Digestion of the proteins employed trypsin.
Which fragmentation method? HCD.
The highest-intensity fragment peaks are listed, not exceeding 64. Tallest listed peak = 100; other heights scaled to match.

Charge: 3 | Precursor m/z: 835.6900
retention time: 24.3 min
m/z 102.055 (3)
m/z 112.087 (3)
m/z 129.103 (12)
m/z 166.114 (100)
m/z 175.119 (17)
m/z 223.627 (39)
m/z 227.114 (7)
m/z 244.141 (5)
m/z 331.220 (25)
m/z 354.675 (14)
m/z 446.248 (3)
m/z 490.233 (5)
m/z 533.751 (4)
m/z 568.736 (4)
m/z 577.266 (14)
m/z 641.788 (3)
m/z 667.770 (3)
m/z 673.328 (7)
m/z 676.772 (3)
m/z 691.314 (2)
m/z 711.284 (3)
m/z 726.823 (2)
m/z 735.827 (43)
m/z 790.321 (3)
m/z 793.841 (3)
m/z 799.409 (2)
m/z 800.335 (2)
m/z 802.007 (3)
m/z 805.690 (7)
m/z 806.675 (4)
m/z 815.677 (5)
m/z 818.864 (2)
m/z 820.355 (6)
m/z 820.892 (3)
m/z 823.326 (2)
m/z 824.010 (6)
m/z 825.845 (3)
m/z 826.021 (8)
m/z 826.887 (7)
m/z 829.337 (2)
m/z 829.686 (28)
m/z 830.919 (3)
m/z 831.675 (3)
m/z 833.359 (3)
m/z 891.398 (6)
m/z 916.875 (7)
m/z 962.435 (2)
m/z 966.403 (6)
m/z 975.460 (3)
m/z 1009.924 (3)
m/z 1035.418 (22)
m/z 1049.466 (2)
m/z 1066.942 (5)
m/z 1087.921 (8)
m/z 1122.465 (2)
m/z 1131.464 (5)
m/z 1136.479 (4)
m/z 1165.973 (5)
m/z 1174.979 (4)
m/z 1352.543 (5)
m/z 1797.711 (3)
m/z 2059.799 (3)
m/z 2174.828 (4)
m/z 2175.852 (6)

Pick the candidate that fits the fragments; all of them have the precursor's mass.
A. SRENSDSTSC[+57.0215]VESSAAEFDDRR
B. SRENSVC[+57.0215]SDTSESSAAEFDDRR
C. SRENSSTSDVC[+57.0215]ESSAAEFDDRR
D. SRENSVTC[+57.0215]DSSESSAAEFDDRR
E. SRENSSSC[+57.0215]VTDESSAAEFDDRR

B = SRENSVC[+57.0215]SDTSESSAAEFDDRR. b and y ions matched: 23 for A, 28 for B, 22 for C, 26 for D and 22 for E.

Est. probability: 0.99
Ion assignments: Imm-E 102.055, Imm-R-NH3 112.087, y2^2 166.114, y1 175.119, y3^2 223.627, b2-NH3 227.114, b2 244.141, y2 331.220, y5^2 354.675, y3 446.248, y8^2 490.233, y9^2 533.751, b10^2 568.736, y10^2 577.266, y11^2 641.788, b12-H2O^2 667.770, b6 673.328, b12^2 676.772, y5-NH3 691.314, b13-H2O^2 711.284, y13-H2O^2 726.823, y13^2 735.827, b15-H2O^2 790.321, y21^3 806.675, y6-NH3 820.355, b16-H2O^2 825.845, parent-H2O^3 829.686, b7 833.359, y7-NH3 891.398, y16^2 916.875, y8-NH3 962.435, y17^2 966.403, y18^2 1009.924, b9 1035.418, y9-NH3 1049.466, y19^2 1066.942, b20^2 1087.921, y20-H2O^2 1122.465, y20^2 1131.464, b21^2 1165.973, b12 1352.543, b17 1797.711, b19 2059.799, b20 2174.828